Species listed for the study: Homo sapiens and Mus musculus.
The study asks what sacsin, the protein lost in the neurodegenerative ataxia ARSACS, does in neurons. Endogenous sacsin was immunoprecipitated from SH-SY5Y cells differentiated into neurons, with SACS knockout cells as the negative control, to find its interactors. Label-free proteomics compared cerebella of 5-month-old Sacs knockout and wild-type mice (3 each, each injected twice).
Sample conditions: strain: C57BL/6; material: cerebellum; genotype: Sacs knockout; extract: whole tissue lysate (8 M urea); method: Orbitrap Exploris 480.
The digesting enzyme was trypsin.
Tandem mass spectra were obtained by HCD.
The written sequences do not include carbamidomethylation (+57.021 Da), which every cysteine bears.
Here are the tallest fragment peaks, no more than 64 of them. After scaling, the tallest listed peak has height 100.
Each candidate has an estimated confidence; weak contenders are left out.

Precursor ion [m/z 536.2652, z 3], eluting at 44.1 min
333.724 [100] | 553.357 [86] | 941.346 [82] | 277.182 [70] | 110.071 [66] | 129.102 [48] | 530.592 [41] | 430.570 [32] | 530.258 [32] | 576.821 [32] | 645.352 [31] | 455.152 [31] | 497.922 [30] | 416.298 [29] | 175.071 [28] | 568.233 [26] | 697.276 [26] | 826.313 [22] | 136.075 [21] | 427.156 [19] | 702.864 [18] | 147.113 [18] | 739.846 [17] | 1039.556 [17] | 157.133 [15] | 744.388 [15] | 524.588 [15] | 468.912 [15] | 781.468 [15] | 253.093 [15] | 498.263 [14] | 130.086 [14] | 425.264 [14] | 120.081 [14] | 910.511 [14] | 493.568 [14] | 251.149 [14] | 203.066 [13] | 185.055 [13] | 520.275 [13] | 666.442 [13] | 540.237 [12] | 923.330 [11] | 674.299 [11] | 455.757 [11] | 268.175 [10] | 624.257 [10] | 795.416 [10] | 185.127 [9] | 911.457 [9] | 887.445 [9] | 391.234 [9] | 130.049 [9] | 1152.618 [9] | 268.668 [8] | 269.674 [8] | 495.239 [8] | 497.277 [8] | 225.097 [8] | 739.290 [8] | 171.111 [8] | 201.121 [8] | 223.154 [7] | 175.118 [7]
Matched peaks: y1 +K 147.113 | y3 +RL 416.298 | y4 +H 553.357 | y4^2 277.182 | y5 +I 666.442 | y5^2 333.724 | y6 +D 781.468 | y6^2 391.234 | y7 +E 910.511 | y7^2 455.757 | y8 +E 1039.556 | y8^2 520.275 | y9^2 +L 576.821 | y10^2 +H 645.352 | y10^3 430.570 | y11^2 +D 702.864 | y11^3 468.912 | y12^3 +S 497.922 | b2 +DS 203.066 | b4 +DH 455.152 | b5 +L 568.233 | b6 +E 697.276 | b7 +E 826.313 | b8 +D 941.346 | b11^2 +IHR 674.299 | y1-18 129.102 | y1-17 130.086 | y4-17^2 268.668 | b2-18 185.055 | b8-18 923.330 | a2 175.071 | a4 427.156 | a5 540.237 | precursor-18^3 530.258 | precursor-17^3 530.592 | internal HL-28 223.154 | internal DH-28 225.097 | internal HL 251.149 | internal DH 253.093 | imm(H) 110.071
Assignment: DSDHLEEDIHRLK
Estimated confidence: confident, 99%
Backbone bonds with an ion: 12 of 12
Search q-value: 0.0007
Observed mass: 1605.774 Da
Specificity: one end was not made by the enzyme